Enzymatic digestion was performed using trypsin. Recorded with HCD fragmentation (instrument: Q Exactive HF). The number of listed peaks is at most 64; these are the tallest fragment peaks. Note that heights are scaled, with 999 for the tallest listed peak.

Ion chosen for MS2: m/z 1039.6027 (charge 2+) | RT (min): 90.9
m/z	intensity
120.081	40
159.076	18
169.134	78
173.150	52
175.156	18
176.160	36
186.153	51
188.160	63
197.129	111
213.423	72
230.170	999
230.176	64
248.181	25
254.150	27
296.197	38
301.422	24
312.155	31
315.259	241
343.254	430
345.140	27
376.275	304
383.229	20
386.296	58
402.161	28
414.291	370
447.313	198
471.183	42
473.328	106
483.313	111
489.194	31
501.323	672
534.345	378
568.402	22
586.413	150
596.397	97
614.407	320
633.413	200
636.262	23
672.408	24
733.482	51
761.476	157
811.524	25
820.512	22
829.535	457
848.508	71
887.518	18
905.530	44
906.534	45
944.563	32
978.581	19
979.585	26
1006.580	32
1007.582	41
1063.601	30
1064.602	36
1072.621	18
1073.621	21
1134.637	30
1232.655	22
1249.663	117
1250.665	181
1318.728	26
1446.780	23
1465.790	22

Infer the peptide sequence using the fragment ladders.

Precursor m/z = 1039.6027, charge = 2+, neutral mass = 2077.191 Da.

y series (read from the C-terminus; start 19.018, water plus a proton):
y1 376.275: +357.257 = K(+229.16)
y2 447.313: +71.038 = A
y3 534.345: +87.032 = S
y4 633.413: +99.068 = V
y6 829.535: +196.122 = a gap (could be P + V, in either order)
y7 944.563: +115.028 = D
y? 1072.621: +128.058 = a gap (could be Q, or A + G, in either order)
Remaining mass between the last y ion and MH+: 1005.58 = unidentified residues

Start at 1.007 (a proton) and follow the b series from the N-terminus:
b1 343.254: +342.247 = L/I with the terminal +229.16
b2 414.291: +71.037 = A
b3 501.323: +87.032 = S
b4 614.407: +113.084 = L/I
b5 761.476: +147.069 = F
b6 848.508: +87.032 = S
b7 905.530: +57.022 = G
b8 1006.580: +101.050 = T
b9 1063.601: +57.021 = G
b10 1134.637: +71.036 = A
b11 1249.663: +115.026 = D

That gives (+229.16)-LASLFSGTGAD[196.122]VSAK(+229.16); these steps do not settle the rest. L = Leu or Ile.

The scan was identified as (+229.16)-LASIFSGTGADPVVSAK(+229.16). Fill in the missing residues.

- PV: calculated 196.121, observed 196.122
The whole peptide comes to 2077.183 Da, against 2077.191 measured.

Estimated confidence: 0.99
Explained peaks: 230.17 -> tag ion | 501.32 -> b3 | 829.54 -> y6 | 343.25 -> b1 | 534.35 -> y3 | 414.29 -> b2 | 614.41 -> b4 | 376.28 -> y1 | 315.26 -> a1 | 633.41 -> y4 | 447.31 -> y2 | 761.48 -> b5 | 586.41 -> a4 | 1249.66 -> b11 | 197.13 -> internal PV | 483.31 -> b3-18 | 473.33 -> a3 | 596.40 -> b4-18 | 169.13 -> internal PV-28 | 848.51 -> b6 | 386.30 -> a2 | 733.48 -> a5 | 906.53 -> b7 M+1 | 905.53 -> b7 | 1007.58 -> b8 M+1 | 120.08 -> imm. F | 296.20 -> internal PVV | 1064.60 -> b9 M+1 | 944.56 -> y7 | 1006.58 -> b8 | 312.16 -> internal DPV | 1063.60 -> b9 | 1134.64 -> b10 | 345.14 -> internal TGAD | 811.52 -> y6-18 | 1446.78 -> y13-18 | 820.51 -> a6 | 1073.62 -> y9 M+1 | 383.23 -> internal PVVS | 978.58 -> a8 | 887.52 -> b7-18 | 1072.62 -> y9 | 159.08 -> internal AS